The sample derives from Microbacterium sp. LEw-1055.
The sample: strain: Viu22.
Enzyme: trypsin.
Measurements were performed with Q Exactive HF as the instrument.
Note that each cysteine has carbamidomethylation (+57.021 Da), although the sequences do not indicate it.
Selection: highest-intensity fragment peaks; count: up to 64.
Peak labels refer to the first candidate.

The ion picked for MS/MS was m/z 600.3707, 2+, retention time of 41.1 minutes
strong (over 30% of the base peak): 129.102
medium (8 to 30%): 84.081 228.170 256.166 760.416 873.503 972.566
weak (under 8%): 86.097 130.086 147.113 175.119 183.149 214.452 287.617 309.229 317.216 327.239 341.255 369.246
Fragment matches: {"y1 +K": 147.113, "y3 +AV": 317.216, "y8": 760.416, "y9 +L": 873.503, "y10 +V": 972.566, "b2 +VK": 228.170, "b3 +V": 327.239, "y1-H2O": 129.102, "y1-NH3": 130.086, "b3-H2O": 309.229, "internal KVL": 341.255, "immonium K-NH3": 84.081, "immonium L/I": 86.097}
First choice: VKVLGTGDIAVK (90%)
Mods: none
Calculated monoisotopic mass: 1198.7285 Da
Matched intensity: 89%
Order taken from the database: V1-K2, G5-I9, A10-V11